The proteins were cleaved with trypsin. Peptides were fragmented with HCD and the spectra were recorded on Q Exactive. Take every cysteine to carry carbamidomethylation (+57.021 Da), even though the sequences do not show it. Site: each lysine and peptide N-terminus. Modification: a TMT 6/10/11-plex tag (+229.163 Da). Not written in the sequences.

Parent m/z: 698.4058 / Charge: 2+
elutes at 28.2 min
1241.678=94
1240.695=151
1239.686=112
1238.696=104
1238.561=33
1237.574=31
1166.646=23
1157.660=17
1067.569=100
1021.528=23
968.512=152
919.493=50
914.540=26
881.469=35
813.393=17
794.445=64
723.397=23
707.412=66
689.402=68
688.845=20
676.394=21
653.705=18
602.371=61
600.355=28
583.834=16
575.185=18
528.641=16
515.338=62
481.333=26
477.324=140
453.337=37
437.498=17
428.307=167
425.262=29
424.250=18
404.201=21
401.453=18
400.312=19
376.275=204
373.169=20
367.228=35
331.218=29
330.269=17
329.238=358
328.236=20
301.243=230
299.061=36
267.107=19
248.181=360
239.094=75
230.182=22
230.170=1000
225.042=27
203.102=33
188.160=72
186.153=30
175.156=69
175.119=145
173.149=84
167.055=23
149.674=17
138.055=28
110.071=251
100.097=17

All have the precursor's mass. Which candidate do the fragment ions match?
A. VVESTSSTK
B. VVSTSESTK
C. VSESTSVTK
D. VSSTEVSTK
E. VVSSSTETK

Option E.

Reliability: almost certain, 99%
Labelled peaks:
- 376.275: y1 +K
- 477.324: y2 +T
- 707.412: y4 +TE
- 794.445: y5 +S
- 881.469: y6 +S
- 968.512: y7 +S
- 1067.569: y8 +V
- 329.238: b1 +V
- 428.307: b2 +V
- 515.338: b3 +S
- 602.371: b4 +S
- 689.402: b5 +S
- 919.493: b7 +TE
- 301.243: a1
- 400.312: a2
- 230.170: cleaved tag